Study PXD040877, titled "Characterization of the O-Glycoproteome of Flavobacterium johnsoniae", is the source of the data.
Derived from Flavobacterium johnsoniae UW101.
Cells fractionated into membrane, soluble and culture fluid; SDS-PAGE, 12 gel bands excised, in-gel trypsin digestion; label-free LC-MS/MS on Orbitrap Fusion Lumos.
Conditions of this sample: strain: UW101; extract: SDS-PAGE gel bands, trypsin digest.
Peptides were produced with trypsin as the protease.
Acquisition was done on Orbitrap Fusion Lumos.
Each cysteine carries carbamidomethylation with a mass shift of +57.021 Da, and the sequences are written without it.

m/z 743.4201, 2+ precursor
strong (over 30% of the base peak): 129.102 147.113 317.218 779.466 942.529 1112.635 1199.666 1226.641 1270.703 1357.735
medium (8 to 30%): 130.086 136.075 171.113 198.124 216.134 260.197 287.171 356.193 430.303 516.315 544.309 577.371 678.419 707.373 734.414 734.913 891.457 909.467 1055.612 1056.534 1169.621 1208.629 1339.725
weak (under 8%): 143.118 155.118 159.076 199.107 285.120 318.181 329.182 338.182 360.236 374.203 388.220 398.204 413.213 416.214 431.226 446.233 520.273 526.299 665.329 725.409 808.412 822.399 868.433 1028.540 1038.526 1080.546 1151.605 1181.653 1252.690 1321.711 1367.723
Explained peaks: 147.11 = y1, 260.20 = y2, 317.22 = y3, 430.30 = y4, 577.37 = y5, 678.42 = y6, 779.47 = y7, 942.53 = y8, 1055.61 = y9, 1112.64 = y10, 1199.67 = y11, 1270.70 = y12, 1357.74 = y13, 216.13 = b2, 287.17 = b3, 374.20 = b4, 431.23 = b5, 544.31 = b6, 707.37 = b7, 909.47 = b9, 1056.53 = b10, 1169.62 = b11, 1226.64 = b12, 1339.73 = b13, 129.10 = y1-18, 130.09 = y1-17, 1181.65 = y11-18, 1252.69 = y12-18, 198.12 = b2-18, 199.11 = b2-17, 356.19 = b4-18, 413.21 = b5-18, 526.30 = b6-18, 891.46 = b9-18, 446.23 = b9-18^2, 1038.53 = b10-18, 1151.61 = b11-18, 1208.63 = b12-18, 1321.71 = b13-18, 516.32 = a6, 1028.54 = a10, 734.41 = prec-18^2, 143.12 = int. GL-28, 159.08 = int. SA, 171.11 = int. GL, 318.18 = int. FLG, 329.18 = int. ASGL, 136.08 = immonium Y, 734.91 = prec-18^2+i
Peptide: KSASGLYTTFLGLK
Estimated confidence: near certain, 99%
Next best: none in contention
Modifications: none | Theoretical neutral mass: 1484.8239 Da | Mass error: +1.2 ppm | Explained intensity: 93% | Protein's organism: Flavobacterium johnsoniae